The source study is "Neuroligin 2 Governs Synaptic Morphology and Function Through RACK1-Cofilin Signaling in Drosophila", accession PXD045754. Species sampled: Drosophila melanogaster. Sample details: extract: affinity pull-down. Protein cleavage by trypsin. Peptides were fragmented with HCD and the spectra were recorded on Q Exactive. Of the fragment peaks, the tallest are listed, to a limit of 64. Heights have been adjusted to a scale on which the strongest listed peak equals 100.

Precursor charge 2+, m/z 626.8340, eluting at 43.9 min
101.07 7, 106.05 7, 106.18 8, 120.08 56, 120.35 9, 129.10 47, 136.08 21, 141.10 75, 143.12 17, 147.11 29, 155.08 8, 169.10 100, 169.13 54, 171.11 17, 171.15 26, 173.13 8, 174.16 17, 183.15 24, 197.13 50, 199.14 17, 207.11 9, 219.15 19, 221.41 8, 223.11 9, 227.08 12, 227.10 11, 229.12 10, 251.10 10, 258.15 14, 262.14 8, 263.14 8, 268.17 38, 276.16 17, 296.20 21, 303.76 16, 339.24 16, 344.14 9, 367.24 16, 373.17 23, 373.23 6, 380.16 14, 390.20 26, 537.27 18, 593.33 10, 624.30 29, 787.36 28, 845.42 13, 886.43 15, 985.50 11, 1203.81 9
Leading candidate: APVVVYSFNEK
Match probability: 99%
Could also be: none found
Formula: C59H89N13O17; Calculated monoisotopic mass: 1251.6499 Da; Error: +2.8 ppm; Intensity explained: 74%; Order taken from the database: A1-P2
Explained peaks: 169.10 b2, 141.10 a2, 120.08 Imm-F, 169.13 int. PV-CO, 197.13 int. PV, 129.10 y1-H2O, 268.17 b3, 147.11 y1, 624.30 y5, 787.36 y6, 171.15 int. VV-CO, 390.20 y3, 373.17 y3-NH3, 136.08 Imm-Y, 296.20 int. PVV, 537.27 y4, 199.14 int. VV, 276.16 y2, 339.24 a4, 367.24 b4, 886.43 y7, 258.15 y2-H2O, 985.50 y8, 251.10 int. YS, 223.11 int. YS-CO, 263.14 int. VY